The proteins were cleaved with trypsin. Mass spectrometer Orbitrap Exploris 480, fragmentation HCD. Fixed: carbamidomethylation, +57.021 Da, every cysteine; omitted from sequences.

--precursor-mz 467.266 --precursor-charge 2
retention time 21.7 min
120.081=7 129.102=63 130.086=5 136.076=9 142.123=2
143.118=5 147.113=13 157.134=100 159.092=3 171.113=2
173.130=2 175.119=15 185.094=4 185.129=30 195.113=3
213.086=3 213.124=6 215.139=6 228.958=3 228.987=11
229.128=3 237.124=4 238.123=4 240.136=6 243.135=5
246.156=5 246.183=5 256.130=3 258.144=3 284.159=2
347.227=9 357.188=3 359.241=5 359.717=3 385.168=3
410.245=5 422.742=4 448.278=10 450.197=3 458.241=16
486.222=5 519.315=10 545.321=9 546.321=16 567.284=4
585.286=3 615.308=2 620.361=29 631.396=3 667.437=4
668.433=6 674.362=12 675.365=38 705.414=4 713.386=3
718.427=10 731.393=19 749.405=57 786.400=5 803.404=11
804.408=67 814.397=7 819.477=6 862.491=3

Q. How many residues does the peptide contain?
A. The peptide is 9 residues long.

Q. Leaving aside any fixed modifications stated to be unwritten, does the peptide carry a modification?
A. No, there is none to report.

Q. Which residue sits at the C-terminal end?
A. It is lysine (K).

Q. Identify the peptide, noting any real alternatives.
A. ALETATTVK [99%]

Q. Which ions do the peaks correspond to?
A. 129.102 y1-18; 130.086 y1-17; 147.113 y1; 157.134 a2; 185.129 b2; 215.139 int(LE-28); 243.135 int(LE); 246.183 y2; 347.227 y3; 422.742 y8-18(2+); 448.278 y4; 519.315 y5; 620.361 y6; 731.393 y7-18; 749.405 y7; 862.491 y8

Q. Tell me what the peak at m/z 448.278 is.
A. You are looking at y4 at m/z 448.278, which corresponds to the last 4 residues (TTVK), charge 1+.

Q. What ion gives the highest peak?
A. It is a2 at m/z 157.134: the first 2 residues (AL), charge 1+, minus CO.

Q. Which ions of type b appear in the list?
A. b2.